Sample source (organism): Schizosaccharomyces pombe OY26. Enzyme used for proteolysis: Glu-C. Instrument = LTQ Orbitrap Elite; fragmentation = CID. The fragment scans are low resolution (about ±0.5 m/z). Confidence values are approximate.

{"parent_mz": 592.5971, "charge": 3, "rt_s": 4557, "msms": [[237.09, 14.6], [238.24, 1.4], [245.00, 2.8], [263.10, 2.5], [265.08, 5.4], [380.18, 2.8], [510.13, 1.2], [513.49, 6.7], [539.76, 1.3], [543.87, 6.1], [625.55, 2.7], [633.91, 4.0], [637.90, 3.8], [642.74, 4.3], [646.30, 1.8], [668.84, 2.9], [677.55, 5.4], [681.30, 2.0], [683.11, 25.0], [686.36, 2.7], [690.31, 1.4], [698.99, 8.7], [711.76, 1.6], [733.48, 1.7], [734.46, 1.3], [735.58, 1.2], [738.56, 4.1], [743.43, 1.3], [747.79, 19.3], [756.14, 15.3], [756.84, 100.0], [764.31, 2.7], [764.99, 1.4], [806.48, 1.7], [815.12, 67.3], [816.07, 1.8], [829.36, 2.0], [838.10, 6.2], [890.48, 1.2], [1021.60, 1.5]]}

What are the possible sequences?
TYDIMKRGLGMSC[Carbamidomethyl]DE
Match probability: 0.99

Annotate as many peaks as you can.
a2: 237.09
y2-18: 245.00
y2: 263.10
b2: 265.08
b3: 380.18
y11^2: 642.74
b12^2: 677.55
y12^2: 698.99
y13-17^2 or y13-18^2: 747.79
y13^2: 756.14
b14^2: 815.12
y14^2: 838.10

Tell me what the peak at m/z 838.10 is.
The m/z 838.10 peak is y14^2, meaning the last 14 residues (YDIMKRGLGMSCDE), charge 2+.

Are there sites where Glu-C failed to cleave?
None present.

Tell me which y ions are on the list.
y2, y11, y12, y13 and y14.